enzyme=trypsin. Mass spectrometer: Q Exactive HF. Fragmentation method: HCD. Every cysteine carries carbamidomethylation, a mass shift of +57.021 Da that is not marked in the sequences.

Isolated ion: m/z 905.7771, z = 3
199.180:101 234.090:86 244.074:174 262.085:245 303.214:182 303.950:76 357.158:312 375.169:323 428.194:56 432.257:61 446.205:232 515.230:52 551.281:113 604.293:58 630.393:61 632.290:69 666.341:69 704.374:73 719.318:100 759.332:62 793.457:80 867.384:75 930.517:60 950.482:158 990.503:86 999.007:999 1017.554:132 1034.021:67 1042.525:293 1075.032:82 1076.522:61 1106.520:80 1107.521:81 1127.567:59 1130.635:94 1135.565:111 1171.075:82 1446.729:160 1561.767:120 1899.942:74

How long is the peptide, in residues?
24 amino acid residues.

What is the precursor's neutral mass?
Mass (neutral) 2714.309 Da, computed as (m/z − 1.00728) × 3.

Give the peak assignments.
999.007: y_18^2
375.169: b_3
357.158: b_3-H2O
1042.525: y_19^2
262.085: b_2
446.205: b_4
303.214: y_2
244.074: b_2-H2O
1446.729: y_13
950.482: y_17^2
1017.554: y_8
1561.767: y_14
551.281: internal PPLQD
1135.565: y_20^2
719.318: b_6
1130.635: y_9
990.503: y_18-NH3^2
234.090: a_2
1171.075: y_21^2
793.457: y_6
1899.942: y_17
632.290: b_5
1034.021: y_19-NH3^2
432.257: y_3
630.393: y_5
930.517: y_7
604.293: a_5
428.194: b_4-H2O

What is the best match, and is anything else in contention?
CTLAWSPPLQDGGSDISHYVVEKR
Confidence: 0.99

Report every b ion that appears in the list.
b2, b3, b4, b5 and b6.

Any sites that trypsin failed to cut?
1 altogether: after K23.

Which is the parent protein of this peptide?
Titin (Ttn, A2ASS6), residues 25525 to 25548.

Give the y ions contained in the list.
y2, y3, y5, y6, y7, y8, y9, y13, y14, y17, y18, y19, y20 and y21.